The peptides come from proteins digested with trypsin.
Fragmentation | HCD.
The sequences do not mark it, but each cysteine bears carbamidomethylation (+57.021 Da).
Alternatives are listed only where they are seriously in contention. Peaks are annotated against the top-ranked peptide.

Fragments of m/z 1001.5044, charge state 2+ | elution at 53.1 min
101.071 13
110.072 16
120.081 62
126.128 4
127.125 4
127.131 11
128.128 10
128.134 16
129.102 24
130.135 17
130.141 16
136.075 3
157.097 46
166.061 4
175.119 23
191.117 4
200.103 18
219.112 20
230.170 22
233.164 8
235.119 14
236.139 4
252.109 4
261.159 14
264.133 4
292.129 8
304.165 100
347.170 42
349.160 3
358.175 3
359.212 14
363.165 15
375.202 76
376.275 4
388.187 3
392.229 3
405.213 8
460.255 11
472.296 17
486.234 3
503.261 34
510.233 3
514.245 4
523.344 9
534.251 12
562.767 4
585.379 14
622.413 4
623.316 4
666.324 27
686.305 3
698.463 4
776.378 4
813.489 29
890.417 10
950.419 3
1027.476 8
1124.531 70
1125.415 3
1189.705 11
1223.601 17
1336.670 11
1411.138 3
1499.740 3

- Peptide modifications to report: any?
  Modified: yes (carbamylation on the N-terminus).

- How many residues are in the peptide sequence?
  16 residues in total.

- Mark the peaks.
  - 175.119: y1
- 534.251: y4
- 776.378: y6
- 890.417: y7
- 1027.476: y8
- 514.245: y8^2+
- 1124.531: y9
- 562.767: y9^2+
- 1223.601: y10
- 1499.740: y12
- 157.097: b1
- 304.165: b2
- 375.202: b3
- 503.261: b4
- 666.324: b5
- 486.234: b4-NH3
- 129.102: a1
- 191.117: int FA-CO
- 200.103: int AQ
- 219.112: int FA
- 235.119: int PH
- 252.109: int HN
- 264.133: int QY-CO
- 292.129: int QY
- 347.170: int FAQ
- 349.160: int PHN
- 363.165: int AQY
- 405.213: int QYL
- 510.233: int FAQY
- 101.071: Imm-Q
- 110.072: Imm-H
- 120.081: Imm-F
- 136.075: Imm-Y

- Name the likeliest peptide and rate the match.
  (carb)-IFAQYLVPHNLETEER (confidence 99%)

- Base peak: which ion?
  The ion observed at m/z 304.165 is b2. It represents the first 2 residues (IF), charge 1+.